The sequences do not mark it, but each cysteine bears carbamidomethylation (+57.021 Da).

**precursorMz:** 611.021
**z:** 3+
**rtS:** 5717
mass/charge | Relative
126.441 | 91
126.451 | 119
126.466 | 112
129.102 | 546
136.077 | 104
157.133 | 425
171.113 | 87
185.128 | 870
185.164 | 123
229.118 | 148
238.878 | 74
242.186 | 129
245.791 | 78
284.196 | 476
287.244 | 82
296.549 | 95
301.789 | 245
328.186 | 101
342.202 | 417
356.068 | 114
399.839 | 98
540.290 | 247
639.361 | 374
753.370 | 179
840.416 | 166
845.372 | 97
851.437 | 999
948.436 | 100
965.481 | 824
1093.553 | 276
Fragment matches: y(4) 540.290, y(5) +V 639.361, y(7) +PD 851.437, y(8) +N 965.481, b(2) +LA 185.128, b(3) +V 284.196, a(2) 157.133, int. AV 171.113, int. ID 229.118, int. LK 242.186, int. VID 328.186, int. IDL 342.202
Top hit: LAVIDLLKNPDVAFFR, 90%
Modifications: none
Chemical formula: C87H139N21O22
Share of listed intensity explained: 65%
Backbone bonds with an ion: 6 of 15
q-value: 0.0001
Order not fixed by the main ion series: L1-A2, I4-K8, P10-D11, A13-R16

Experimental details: Sampled organism(s): Sordaria macrospora. Recorded for this sample: strain: R19027 (wild type); genotype: wild type; genome: PRJNA391581; material: mycelium; time: 7 days; medium: BMM liquid medium; method: trypsin digestion, pH 8. enzyme=trypsin.